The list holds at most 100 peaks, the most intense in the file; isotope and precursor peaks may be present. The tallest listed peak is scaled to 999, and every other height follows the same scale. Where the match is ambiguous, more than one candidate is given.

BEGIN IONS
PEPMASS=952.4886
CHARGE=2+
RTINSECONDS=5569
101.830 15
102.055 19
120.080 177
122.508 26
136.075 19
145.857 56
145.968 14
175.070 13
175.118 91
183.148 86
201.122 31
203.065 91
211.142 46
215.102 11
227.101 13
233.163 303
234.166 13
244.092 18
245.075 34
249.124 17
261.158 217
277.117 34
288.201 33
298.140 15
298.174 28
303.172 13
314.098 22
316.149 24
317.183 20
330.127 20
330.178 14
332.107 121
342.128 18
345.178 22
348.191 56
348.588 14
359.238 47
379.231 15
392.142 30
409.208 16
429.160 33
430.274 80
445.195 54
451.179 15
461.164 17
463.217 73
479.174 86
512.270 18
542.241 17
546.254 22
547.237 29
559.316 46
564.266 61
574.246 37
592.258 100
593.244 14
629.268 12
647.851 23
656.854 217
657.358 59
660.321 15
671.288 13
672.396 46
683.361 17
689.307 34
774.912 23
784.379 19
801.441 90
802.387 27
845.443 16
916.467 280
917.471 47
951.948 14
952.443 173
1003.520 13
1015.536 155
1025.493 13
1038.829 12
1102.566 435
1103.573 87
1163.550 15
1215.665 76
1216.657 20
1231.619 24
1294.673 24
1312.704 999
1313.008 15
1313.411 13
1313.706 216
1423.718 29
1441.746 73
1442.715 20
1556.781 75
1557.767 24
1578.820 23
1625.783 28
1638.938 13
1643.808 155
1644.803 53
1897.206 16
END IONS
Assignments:
175.118 → y1
288.201 → y2
359.238 → y3
430.274 → y4
559.316 → y5
672.396 → y6
801.441 → y7
916.467 → y8
1015.536 → y9
1102.566 → y10
1312.704 → y12
656.854 → y12^2
1441.746 → y13
1556.781 → y14
1643.808 → y15
261.158 → b2
348.191 → b3
463.217 → b4
592.258 → b5
689.307 → b6
802.387 → b7
647.851 → y12-H2O^2
1625.783 → y15-H2O
330.178 → b3-H2O
574.246 → b5-H2O
784.379 → b7-H2O
233.163 → a2
564.266 → a5
175.070 → SD-CO internal
183.148 → PI-CO internal
201.122 → LS internal
203.065 → SD internal
211.142 → PI internal
215.102 → VD internal
227.101 → EP internal
245.075 → DE internal
298.140 → LSD-H2O internal
298.174 → PIS internal
314.098 → SDE-H2O internal
316.149 → LSD internal
332.107 → SDE internal
342.128 → DEP internal
429.160 → SDEP internal
512.270 → PISVD internal
102.055 → imm. E
120.080 → imm. F
234.166 → a2 13C
657.358 → y12^2 13C
917.471 → y8 13C
1103.573 → y10 13C
1313.706 → y12 13C
1644.803 → y15 13C
Assignment: FLSDEPISVDELEAAIR (99%)
Modifications: none
Elemental formula: C84H134N20O30
Calculated mass: 1902.9575 Da
Mass error: +2.7 ppm
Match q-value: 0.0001
Measured neutral mass: 1902.963 Da
Order not shown by the fragments: F1-L2

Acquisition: This one is from Marchantia polymorpha. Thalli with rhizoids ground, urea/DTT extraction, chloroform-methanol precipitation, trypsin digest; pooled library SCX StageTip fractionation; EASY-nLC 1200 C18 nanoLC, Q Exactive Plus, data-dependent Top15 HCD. Sample conditions: run type: fraction series; material: thallus with rhizoids; pooled conditions: Tak-1, Tak-2, Mpfer-1, Mpmri-1; extract: strong cation exchange fractionation; fraction: SCX fraction 6. Digestion enzyme: trypsin. Spectra were recorded on Q Exactive Plus using HCD fragmentation.